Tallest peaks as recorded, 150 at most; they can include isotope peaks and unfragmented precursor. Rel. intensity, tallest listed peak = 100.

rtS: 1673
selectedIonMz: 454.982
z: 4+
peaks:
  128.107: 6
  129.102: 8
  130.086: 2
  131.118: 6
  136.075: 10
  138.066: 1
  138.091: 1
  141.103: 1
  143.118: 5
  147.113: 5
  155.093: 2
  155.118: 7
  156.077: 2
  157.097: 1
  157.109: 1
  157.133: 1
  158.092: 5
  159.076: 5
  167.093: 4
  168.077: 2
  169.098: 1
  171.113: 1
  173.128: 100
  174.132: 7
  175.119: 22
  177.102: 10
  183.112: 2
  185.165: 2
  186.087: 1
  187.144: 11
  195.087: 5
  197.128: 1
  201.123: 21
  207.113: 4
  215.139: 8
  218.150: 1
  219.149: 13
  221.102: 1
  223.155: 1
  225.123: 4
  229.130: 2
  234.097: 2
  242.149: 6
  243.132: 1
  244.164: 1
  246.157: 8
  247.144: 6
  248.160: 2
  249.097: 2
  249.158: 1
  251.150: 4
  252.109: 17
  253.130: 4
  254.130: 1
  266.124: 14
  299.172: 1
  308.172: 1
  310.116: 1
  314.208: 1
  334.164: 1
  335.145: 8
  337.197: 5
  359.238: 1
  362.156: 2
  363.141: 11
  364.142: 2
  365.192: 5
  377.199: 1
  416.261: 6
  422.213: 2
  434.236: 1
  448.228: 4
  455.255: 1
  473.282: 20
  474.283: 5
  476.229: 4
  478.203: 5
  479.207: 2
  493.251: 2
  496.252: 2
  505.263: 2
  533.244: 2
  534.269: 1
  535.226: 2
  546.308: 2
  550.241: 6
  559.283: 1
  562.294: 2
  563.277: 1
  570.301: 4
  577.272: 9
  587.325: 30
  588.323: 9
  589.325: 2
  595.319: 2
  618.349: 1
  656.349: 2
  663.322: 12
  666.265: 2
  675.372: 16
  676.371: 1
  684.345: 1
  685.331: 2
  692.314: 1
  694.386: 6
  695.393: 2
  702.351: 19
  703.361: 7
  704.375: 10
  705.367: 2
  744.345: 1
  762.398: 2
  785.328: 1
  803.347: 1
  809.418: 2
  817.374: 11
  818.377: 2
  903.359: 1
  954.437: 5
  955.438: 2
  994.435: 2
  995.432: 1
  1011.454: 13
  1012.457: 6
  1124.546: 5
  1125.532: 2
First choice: LSIQGGHLGHDN(deam)NGGIAR, 0.95 / LSIQGGHLGHDNN(deam)GGIAR, 0.05
Localization is not certain.
Monoisotopic mass: 1815.8976 Da
Explained intensity: 52%
Backbone bonds with an ion: 13 of 17
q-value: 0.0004
Species: Escherichia coli
Measured neutral mass: 1815.899 Da
Identified fragments (first sequence): 175.119 y1 | 246.157 y2 | 359.238 y3 | 416.261 y4 | 473.282 y5 | 587.325 y6 | 702.351 y7 | 817.374 y8 | 954.437 y9 | 1011.454 y10 | 1124.546 y11 | 201.123 b2 | 314.208 b3 | 157.109 y1-H2O | 158.092 y1-NH3 | 229.130 y2-NH3 | 570.301 y6-NH3 | 685.331 y7-NH3 | 994.435 y10-NH3 | 183.112 b2-H2O | 173.128 a2 | 143.118 int LG-CO | 167.093 int GH-CO | 171.113 int LG | 186.087 int QG | 195.087 int GH | 223.155 int HL-CO | 242.149 int IQ | 251.150 int HL | 252.109 int GGH | 299.172 int IQG | 308.172 int GHL | 310.116 int GHD | 365.192 int GGHL | 174.132 a2 isotope | 474.283 y5 isotope | 818.377 y8 isotope | 955.438 y9 isotope | 995.432 y10-NH3 isotope | 1012.457 y10 isotope

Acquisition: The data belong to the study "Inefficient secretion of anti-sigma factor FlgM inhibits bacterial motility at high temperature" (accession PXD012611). The sample material stems from Escherichia coli. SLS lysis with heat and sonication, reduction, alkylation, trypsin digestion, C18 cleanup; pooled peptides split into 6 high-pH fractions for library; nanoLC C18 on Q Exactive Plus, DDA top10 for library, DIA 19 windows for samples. Recorded for this sample: run type: fraction series; material: cells; pool: peptides of all growth temperatures (37°C and 42°C); extract: high pH reversed-phase peptide fraction. Proteins were cut into peptides with trypsin.